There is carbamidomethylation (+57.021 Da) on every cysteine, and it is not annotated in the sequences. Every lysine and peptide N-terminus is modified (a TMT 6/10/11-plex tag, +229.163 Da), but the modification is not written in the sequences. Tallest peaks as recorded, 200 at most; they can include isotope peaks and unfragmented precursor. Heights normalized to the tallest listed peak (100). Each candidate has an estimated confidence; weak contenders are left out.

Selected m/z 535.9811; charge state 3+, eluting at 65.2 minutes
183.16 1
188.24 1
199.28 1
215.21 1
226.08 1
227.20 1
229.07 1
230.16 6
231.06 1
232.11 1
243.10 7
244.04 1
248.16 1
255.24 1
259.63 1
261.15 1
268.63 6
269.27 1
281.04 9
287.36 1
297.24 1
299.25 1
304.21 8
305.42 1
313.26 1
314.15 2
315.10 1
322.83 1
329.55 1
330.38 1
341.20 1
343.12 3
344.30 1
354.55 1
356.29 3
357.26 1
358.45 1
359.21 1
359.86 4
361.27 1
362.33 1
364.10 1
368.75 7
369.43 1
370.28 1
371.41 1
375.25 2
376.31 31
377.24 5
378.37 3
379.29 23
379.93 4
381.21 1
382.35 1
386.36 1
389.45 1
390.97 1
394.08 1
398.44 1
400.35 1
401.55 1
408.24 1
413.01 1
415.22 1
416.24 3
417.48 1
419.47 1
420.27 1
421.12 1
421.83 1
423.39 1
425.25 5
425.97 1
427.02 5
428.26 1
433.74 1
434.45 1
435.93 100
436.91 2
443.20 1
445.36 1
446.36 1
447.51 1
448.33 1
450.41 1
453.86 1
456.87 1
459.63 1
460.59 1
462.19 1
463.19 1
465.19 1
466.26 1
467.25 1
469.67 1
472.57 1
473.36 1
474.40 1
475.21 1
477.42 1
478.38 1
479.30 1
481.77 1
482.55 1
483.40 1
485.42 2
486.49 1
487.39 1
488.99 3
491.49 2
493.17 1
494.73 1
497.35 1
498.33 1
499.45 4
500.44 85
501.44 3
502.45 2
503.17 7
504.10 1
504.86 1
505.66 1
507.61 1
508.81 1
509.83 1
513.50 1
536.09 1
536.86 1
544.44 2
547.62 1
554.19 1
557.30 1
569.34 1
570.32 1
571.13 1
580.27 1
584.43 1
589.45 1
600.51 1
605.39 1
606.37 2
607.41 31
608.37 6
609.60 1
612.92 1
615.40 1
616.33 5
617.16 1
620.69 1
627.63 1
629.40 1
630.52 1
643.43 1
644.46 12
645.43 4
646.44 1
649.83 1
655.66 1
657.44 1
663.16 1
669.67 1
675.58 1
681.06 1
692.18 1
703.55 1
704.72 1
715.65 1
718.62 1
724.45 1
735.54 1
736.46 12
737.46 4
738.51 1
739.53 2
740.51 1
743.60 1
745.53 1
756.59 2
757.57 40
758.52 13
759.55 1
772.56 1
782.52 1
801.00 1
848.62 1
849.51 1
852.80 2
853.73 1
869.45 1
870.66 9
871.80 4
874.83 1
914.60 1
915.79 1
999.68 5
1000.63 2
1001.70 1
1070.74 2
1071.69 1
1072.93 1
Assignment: SVVELLEACK (prob. 0.99)
Modifications: only the fixed ones
Calculated monoisotopic mass: 1604.9213 Da
Precursor error: +0.1 ppm
Share of listed intensity explained: 70%
Backbone bonds with an ion: 7 of 9
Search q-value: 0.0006
Precursor neutral mass: 1604.921 Da
What each peak is:
m/z 435.93: b6++
m/z 500.44: b7++
m/z 757.57: b5
m/z 376.31: y1
m/z 607.41: y3
m/z 379.29: b5++
m/z 758.52: b5 isotope
m/z 644.46: b4
m/z 736.46: y4
m/z 870.66: b6
m/z 304.21: y3++
m/z 368.75: y4++
m/z 268.63: y2++
m/z 608.37: y3 isotope
m/z 425.25: y5++
m/z 427.02: b6-H2O++
m/z 377.24: y1 isotope
m/z 999.68: b7
m/z 737.46: y4 isotope
m/z 871.80: b6 isotope
m/z 416.24: b2
m/z 491.49: b7-H2O++
m/z 1000.63: b7 isotope

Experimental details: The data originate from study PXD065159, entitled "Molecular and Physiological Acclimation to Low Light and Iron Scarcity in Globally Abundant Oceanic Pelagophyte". The sample material stems from Pelagomonas calceolata. Sample conditions: strain: CCMP1756; material: cells; medium: Aquil synthetic seawater; mixed conditions: iron replete, deplete and resupply at high and low light, day and night, plus pooled reference; fraction: 4. Enzymatic digestion was performed using trypsin. Peptides were fragmented with CID and the spectra were recorded on LTQ Orbitrap Velos. MS2 resolution: low (0.5 m/z tolerance).